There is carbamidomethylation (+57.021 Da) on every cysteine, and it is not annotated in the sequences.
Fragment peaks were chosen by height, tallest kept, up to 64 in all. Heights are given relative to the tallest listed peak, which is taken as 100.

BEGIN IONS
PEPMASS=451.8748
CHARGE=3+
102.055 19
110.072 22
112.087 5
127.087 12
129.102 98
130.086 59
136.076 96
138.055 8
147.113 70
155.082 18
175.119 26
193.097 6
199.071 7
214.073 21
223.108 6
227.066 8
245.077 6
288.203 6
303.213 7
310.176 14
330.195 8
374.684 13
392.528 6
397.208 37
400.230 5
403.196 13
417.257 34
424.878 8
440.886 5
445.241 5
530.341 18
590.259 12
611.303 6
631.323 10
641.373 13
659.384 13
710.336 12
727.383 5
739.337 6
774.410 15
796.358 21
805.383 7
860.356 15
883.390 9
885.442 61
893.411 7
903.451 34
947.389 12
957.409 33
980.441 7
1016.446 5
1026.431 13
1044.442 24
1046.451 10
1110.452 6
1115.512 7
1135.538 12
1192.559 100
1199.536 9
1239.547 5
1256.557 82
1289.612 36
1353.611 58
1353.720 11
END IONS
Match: PGGM[Oxidation]ERPTDSYK (0.98)
PTMs: oxidation on M4; Mass error: -0.4 ppm; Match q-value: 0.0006; Stretches of unproven order: G3-R6, P7-D9
Peak assignments: y_11-CH4SO = 1192.56, y_1-H2O = 129.10, Imm-Y = 136.08, y_11 = 1256.56, y_1 = 147.11, y_1-NH3 = 130.09, p = 1353.61, y_3 = 397.21, b_9 = 957.41, b_10 = 1044.44, Imm-E = 102.06, b_2 = 155.08, y_2 = 310.18, b_10-H2O = 1026.43, a_2 = 127.09, y_6 = 710.34, y_10-CH4SO = 1135.54, y_10 = 1199.54, b_9-CH4SO = 893.41, b_10-CH4SO = 980.44, a_10 = 1016.45, Imm-R-NH3 = 112.09

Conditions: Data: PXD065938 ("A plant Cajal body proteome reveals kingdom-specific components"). The sample is from Nicotiana benthamiana. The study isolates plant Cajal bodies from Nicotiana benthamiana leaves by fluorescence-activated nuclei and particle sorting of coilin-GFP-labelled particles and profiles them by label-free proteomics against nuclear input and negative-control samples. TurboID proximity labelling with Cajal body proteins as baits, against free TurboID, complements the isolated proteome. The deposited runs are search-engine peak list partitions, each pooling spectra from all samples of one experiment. Digestion of the proteins employed trypsin. The peak lists were processed by MaxQuant, which moves fragments of known charge to their 1+ m/z.